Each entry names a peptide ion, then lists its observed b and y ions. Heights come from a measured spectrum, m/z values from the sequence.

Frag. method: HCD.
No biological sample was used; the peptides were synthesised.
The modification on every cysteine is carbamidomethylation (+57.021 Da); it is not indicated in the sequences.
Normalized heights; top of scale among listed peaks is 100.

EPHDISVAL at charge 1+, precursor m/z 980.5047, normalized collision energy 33
[479.188,100.0] "b4"
[364.162,94.7] "b3"
[754.409,79.0] "y7"
[592.273,73.7] "b5"
[778.373,57.9] "b7"
[849.410,36.8] "b8"

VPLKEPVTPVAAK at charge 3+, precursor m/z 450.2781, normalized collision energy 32
[485.308,100.0] "y5"
[243.158,53.0] "y5++"
[289.187,42.0] "y3"
[586.356,36.0] "y6"
[782.477,33.0] "y8"
[197.128,32.0] "b2"
[332.705,23.0] "b6++"
[147.113,19.0] "y1"
[218.150,17.0] "y2"
[388.255,16.0] "y4"
[293.682,13.0] "y6++"
[625.379,13.0] "y12++"
[520.311,11.0] "y10++"
[911.520,10.0] "y9"
[567.350,9.0] "b5"
[664.403,8.0] "b6"
[391.742,6.0] "y8++"
[576.853,4.0] "y11++"
[763.471,4.0] "b7"
[1039.615,4.0] "y10"
[310.213,3.0] "b3"
[382.239,3.0] "b7++"
[438.307,3.0] "b4"
[481.289,3.0] "b9++"
[685.424,3.0] "y7"
[284.179,2.0] "b5++"
[432.763,2.0] "b8++"
[566.342,2.0] "b11++"
[864.519,2.0] "b8"

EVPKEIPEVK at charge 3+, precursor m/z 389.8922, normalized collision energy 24
[472.277,100.0] "y4"
[470.279,60.0] "y8++"
[236.642,47.0] "y4++"
[246.181,32.0] "y2"
[326.171,13.0] "b3"
[147.113,11.0] "y1"
[714.403,10.0] "y6"
[421.753,7.0] "y7++"
[229.118,6.0] "b2"
[375.224,6.0] "y3"
[585.361,3.0] "y5"
[842.498,3.0] "y7"
[454.266,2.0] "b4"
[583.309,2.0] "b5"
[696.393,2.0] "b6"
[793.445,2.0] "b7"
[227.637,1.0] "b4++"

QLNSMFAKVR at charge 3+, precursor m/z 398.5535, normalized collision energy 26
[620.388,100.0] "y5"
[473.319,91.0] "y4"
[476.755,62.0] "y8++"
[419.734,44.0] "y7++"
[310.698,40.0] "y5++"
[402.282,40.0] "y3"
[274.187,22.0] "y2"
[376.218,21.0] "y6++"
[751.428,21.0] "y6"
[175.119,16.0] "y1"
[838.460,11.0] "y7"
[237.163,9.0] "y4++"
[533.297,7.0] "y9++"
[201.645,4.0] "y3++"
[952.503,2.0] "y8"
[242.150,1.0] "b2"

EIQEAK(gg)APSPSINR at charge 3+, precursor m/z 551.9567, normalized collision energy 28
[586.331,100.0] "y5"
[770.416,97.0] "y7"
[293.669,48.0] "y5++"
[385.711,39.0] "y7++"
[673.363,24.0] "y6"
[841.453,24.0] "y8"
[489.278,14.0] "y4"
[642.339,13.0] "y11++"
[542.299,12.0] "y9++"
[577.817,12.0] "y10++"
[421.230,11.0] "y8++"
[243.134,10.0] "b2"
[571.272,8.0] "b5"
[706.368,8.0] "y12++"
[371.193,6.0] "b3"
[402.246,5.0] "y3"
[500.235,5.0] "b4"
[289.162,4.0] "y2"
[884.447,4.0] "b7"
[175.119,3.0] "y1"
[337.185,3.0] "y6++"
[683.354,3.0] "b12++"
[813.410,2.0] "b6"
[1083.591,1.0] "y9"
[1154.628,1.0] "y10"

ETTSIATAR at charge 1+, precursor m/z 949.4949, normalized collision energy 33
[175.119,100.0] "y1"
[820.452,76.0] "y8"
[419.177,30.0] "b4"
[418.241,19.0] "y4"
[532.261,16.0] "b5"
[618.357,16.0] "y6"
[603.298,15.0] "b6"
[531.325,13.0] "y5"
[246.156,12.0] "y2"
[231.098,10.0] "b2"
[719.405,9.0] "y7"
[332.145,6.0] "b3"

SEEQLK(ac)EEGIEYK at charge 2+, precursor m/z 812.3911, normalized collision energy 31
[1037.515,100.0] "y8"
[867.409,85.0] "y7"
[1150.599,63.0] "y9"
[217.082,61.0] "b2"
[310.176,50.0] "y2"
[738.367,47.0] "y6"
[609.324,45.0] "y5"
[439.219,34.0] "y3"
[346.124,30.0] "b3"
[474.183,27.0] "b4"
[587.267,19.0] "b5"
[147.113,18.0] "y1"
[1278.658,12.0] "y10"
[1407.700,12.0] "y11"
[552.303,8.0] "y4"
[575.803,8.0] "y9++"
[757.373,7.0] "b6"
[519.261,6.0] "y8++"
[886.415,4.0] "b7"
[639.832,2.0] "y10++"
[1015.458,2.0] "b8"
[1072.479,2.0] "b9"

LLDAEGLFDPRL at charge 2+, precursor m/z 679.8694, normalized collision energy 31
[385.256,100.0] "y3"
[817.457,23.0] "y7"
[1132.563,22.0] "y10"
[342.202,17.0] "b3"
[227.175,14.0] "b2"
[946.499,12.0] "y8"
[647.351,10.0] "y5"
[1017.536,8.0] "y9"
[413.239,4.0] "b4"
[599.304,4.0] "b6"
[760.435,4.0] "y6"
[500.283,3.0] "y4"
[542.282,2.0] "b5"
[623.327,2.0] "y11++"
[712.388,2.0] "b7"
[1245.647,2.0] "y11"

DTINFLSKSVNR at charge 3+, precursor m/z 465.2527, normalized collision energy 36
[690.389,100.0] "y6"
[475.262,61.0] "y4"
[803.473,52.0] "y7"
[603.357,29.0] "y5"
[532.796,21.0] "y9++"
[475.775,16.0] "y8++"
[950.542,16.0] "y8"
[402.240,15.0] "y7++"
[175.119,14.0] "y1"
[217.082,14.0] "b2"
[345.698,12.0] "y6++"
[388.230,10.0] "y3"
[289.162,8.0] "y2"
[1064.585,7.0] "y9"
[302.182,6.0] "y5++"
[589.338,6.0] "y10++"

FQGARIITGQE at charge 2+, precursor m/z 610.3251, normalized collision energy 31
[944.516,100.0] "y9"
[148.060,52.0] "y1"
[786.462,51.0] "b7"
[276.134,41.0] "b2"
[887.495,33.0] "y8"
[1072.575,23.0] "y10"
[434.188,15.0] "y4"
[536.791,15.0] "y10++"
[333.140,12.0] "y3"
[673.378,9.0] "b6"
[560.294,8.0] "b5"
[472.762,7.0] "y9++"
[816.457,4.0] "y7"
[393.735,3.0] "b7++"
[444.259,3.0] "b8++"
[337.193,2.0] "b6++"
[547.272,2.0] "y5"